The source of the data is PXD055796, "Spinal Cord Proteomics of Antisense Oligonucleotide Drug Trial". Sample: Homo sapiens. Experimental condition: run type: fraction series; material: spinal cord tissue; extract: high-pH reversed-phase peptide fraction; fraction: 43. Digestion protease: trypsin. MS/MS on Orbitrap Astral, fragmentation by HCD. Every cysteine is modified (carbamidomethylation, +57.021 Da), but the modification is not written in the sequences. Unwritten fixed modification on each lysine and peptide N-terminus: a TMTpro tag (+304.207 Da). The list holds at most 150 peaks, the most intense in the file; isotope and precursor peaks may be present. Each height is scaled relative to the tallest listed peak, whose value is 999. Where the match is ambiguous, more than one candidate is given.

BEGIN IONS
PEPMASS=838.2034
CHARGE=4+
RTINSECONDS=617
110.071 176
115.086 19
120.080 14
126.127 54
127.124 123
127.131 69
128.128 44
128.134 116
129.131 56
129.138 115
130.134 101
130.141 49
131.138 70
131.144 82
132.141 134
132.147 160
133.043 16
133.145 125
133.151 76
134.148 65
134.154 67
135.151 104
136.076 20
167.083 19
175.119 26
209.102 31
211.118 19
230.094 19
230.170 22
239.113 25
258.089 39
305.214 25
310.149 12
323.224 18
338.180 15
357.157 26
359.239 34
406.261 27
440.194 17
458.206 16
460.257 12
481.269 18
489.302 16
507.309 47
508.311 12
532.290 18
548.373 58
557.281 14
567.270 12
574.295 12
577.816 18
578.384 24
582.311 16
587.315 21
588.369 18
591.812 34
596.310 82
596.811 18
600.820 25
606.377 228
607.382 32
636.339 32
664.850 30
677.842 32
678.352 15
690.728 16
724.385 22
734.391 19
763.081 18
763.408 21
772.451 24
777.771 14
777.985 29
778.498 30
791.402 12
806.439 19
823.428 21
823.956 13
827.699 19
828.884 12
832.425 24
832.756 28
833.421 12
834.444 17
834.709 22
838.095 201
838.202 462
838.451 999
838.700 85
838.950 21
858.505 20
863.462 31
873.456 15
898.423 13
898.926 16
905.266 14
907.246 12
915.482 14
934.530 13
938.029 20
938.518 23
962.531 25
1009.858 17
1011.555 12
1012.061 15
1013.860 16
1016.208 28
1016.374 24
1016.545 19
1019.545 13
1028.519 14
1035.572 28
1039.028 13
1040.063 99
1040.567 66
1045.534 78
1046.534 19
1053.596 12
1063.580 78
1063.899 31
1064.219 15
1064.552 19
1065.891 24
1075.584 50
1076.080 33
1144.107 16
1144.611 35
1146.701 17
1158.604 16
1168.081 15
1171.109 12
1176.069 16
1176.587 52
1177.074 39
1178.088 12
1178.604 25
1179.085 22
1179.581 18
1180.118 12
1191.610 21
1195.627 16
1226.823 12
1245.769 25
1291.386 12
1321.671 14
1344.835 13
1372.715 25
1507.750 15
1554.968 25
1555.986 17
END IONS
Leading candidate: TTVPCVTHAGFCCPLVVTMRPIPK (confidence 99%)
Modified residues: only the fixed ones; Formula: C136[13C]14H247N35[15N]4O38S4; Theoretical neutral mass: 3348.7828 Da; Error: +0.5 ppm; Matched intensity: 73%; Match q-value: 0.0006; Protein match: D-glutamate cyclase, mitochondrial (DGLUCY, Q7Z3D6); Organism: Homo sapiens; Measured neutral mass: 3348.784 Da
Ions assigned:
m/z 110.071: imm. H
m/z 120.080: imm. F
m/z 126.127: reporter ion
m/z 127.124: reporter ion
m/z 127.131: reporter ion
m/z 128.128: reporter ion
m/z 128.134: reporter ion
m/z 129.131: reporter ion
m/z 129.138: reporter ion
m/z 130.134: reporter ion
m/z 130.141: reporter ion
m/z 131.138: reporter ion
m/z 131.144: reporter ion
m/z 132.141: reporter ion
m/z 132.147: reporter ion
m/z 133.043: imm. C(cam)
m/z 133.145: reporter ion
m/z 133.151: reporter ion
m/z 134.148: reporter ion
m/z 134.154: reporter ion
m/z 135.151: reporter ion
m/z 209.102: HA internal
m/z 211.118: TH-CO internal
m/z 230.094: PC-CO internal
m/z 239.113: TH internal
m/z 258.089: PC internal
m/z 305.214: intact tag
m/z 310.149: THA internal
m/z 338.180: VTH internal
m/z 357.157: VPC internal
m/z 406.261: b1
m/z 458.206: TVPC internal
m/z 489.302: b2-H2O
m/z 507.309: b2
m/z 508.311: b2 isotope
m/z 548.373: y2
m/z 578.384: a3
m/z 588.369: b3-H2O
m/z 591.812: b8-H2O 2+
m/z 600.820: b8 2+
m/z 606.377: b3
m/z 607.382: b3 isotope
m/z 636.339: b9 2+
m/z 664.850: b10 2+
m/z 763.081: y17 3+
m/z 777.985: y11 2+
m/z 838.202: precursor 4+
m/z 838.451: precursor 4+ isotope
m/z 838.700: precursor 4+ 2nd isotope
m/z 838.950: precursor 4+ 3rd isotope
m/z 863.462: b5
m/z 898.423: b13 2+
m/z 898.926: b13 2+ isotope
m/z 915.482: y21 3+
m/z 934.530: a6
m/z 938.029: y13 2+
m/z 962.531: b6
m/z 1011.555: y14 2+
m/z 1012.061: y14 2+ isotope
m/z 1040.063: y15 2+
m/z 1040.567: y15 2+ isotope
m/z 1063.580: b7
m/z 1075.584: y16 2+
m/z 1076.080: y16 2+ isotope
m/z 1144.107: y17 2+
m/z 1144.611: y17 2+ isotope
m/z 1146.701: y7
m/z 1245.769: y8
m/z 1344.835: y9
m/z 1372.715: y21 2+
m/z 1554.968: y11